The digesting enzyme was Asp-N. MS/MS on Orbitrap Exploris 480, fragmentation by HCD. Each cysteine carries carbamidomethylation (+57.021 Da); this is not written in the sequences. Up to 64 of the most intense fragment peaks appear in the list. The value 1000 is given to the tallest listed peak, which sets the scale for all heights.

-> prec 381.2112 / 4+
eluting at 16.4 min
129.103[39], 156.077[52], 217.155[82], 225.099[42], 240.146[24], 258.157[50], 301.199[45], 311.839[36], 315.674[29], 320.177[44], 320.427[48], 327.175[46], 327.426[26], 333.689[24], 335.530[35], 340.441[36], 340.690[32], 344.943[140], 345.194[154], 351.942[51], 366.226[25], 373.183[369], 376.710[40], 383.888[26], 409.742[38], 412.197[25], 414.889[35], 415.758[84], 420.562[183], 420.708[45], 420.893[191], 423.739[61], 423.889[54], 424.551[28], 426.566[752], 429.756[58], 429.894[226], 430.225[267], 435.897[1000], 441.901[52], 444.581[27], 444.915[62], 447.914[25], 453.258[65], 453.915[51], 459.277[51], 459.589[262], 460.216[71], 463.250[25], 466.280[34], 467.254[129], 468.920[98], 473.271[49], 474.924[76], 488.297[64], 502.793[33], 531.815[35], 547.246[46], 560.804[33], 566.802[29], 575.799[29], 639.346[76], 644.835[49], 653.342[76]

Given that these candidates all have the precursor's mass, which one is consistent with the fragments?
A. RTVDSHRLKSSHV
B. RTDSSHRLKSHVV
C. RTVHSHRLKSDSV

B. Per candidate, the matched b and y ions number 2 for A, 12 for B and 2 for C.

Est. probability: 99%
Explained peaks: {"217.155": "y2", "240.146": "b2-18", "258.157": "b2", "373.183": "b3", "376.710": "precursor-18(4+)", "383.888": "y10(3+)", "412.197": "b7-17(2+)", "420.708": "b7(2+)", "435.897": "b11(3+)", "460.216": "b4", "466.280": "int LKSH", "468.920": "b12(3+)", "488.297": "y8(2+)", "531.815": "y9(2+)", "547.246": "b5", "644.835": "b11-17(2+)", "653.342": "b11(2+)"}